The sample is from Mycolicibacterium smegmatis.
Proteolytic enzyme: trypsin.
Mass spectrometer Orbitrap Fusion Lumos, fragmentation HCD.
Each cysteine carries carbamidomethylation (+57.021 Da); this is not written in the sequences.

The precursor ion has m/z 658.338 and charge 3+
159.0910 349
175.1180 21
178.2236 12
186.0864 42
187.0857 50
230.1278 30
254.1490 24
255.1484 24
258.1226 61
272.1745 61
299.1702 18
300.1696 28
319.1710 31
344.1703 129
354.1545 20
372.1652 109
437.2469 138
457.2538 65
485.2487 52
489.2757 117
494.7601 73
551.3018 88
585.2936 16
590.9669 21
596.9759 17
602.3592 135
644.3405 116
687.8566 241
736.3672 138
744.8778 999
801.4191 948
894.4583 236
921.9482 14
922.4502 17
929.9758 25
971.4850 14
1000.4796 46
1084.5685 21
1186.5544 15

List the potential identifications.
GGAWLNSWLDRDLGISGR
Confidence: 99%

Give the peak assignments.
y_13²⁺: 744.8778
y_14²⁺: 801.4191
imm W: 159.0910
y_12²⁺: 687.8566
y_15²⁺: 894.4583
y_8²⁺: 437.2469
y_13-NH3²⁺: 736.3672
y_6: 602.3592
a_4: 344.1703
y_5: 489.2757
y_11²⁺: 644.3405
b_4: 372.1652
y_10²⁺: 551.3018
y_9²⁺: 494.7601
a_5: 457.2538
internal-WL-CO: 272.1745
internal-AW: 258.1226
b_5: 485.2487
b_3: 186.0864
y_3: 319.1710
internal-AW-CO: 230.1278
internal-WL: 300.1696
y_16²⁺: 929.9758
y_10-NH3: 1084.5685
y_1: 175.1180
b_4-H2O: 354.1545
y_9-NH3: 971.4850